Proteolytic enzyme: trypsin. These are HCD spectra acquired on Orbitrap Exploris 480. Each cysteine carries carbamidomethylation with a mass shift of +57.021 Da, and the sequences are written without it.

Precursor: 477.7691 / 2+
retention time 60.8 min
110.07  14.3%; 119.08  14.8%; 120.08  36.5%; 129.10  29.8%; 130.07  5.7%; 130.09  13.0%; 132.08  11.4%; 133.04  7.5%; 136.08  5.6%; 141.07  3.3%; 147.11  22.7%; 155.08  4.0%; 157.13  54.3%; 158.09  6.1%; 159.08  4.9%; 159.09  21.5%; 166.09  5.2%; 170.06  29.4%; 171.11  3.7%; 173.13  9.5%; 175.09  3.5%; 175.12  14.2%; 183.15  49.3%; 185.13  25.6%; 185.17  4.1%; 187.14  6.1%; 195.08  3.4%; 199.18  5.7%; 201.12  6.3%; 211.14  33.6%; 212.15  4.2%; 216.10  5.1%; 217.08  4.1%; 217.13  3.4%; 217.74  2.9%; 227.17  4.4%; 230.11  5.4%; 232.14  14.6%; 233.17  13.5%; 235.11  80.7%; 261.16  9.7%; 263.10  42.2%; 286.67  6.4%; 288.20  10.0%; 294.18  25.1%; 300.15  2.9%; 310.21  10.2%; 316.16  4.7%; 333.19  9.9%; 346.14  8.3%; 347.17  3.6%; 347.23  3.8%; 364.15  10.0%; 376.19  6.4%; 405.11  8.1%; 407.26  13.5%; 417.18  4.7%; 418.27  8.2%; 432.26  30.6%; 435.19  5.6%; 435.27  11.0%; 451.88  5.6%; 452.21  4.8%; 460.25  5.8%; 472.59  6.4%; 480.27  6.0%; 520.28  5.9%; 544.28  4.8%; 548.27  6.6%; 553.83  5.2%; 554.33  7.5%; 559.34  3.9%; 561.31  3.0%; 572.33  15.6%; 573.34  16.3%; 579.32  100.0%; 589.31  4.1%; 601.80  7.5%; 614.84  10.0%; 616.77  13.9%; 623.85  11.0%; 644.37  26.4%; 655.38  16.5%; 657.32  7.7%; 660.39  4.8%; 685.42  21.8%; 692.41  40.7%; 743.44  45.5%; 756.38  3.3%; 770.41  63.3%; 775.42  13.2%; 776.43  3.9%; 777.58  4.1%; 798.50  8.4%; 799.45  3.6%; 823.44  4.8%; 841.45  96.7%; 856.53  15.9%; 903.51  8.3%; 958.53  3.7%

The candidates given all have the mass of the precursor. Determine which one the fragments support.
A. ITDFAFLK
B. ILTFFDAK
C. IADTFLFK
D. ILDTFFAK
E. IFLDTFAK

Final answer: C, IADTFLFK. Matched b and y ion counts: 4 for A, 3 for B, 10 for C, 3 for D and 3 for E.

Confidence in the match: very high, 99%
Interpreted peaks: imm(F) = 120.08; y1-H2O = 129.10; y1-NH3 = 130.09; y1 = 147.11; a2 = 157.13; b2 = 185.13; y2 = 294.18; b3 = 300.15; int DTF-H2O = 346.14; int DTF = 364.15; y3 = 407.26; int ADTF = 435.19; a5 = 520.28; b5 = 548.27; y4 = 554.33; y5 = 655.38; y6 = 770.41; y7-H2O = 823.44; y7 = 841.45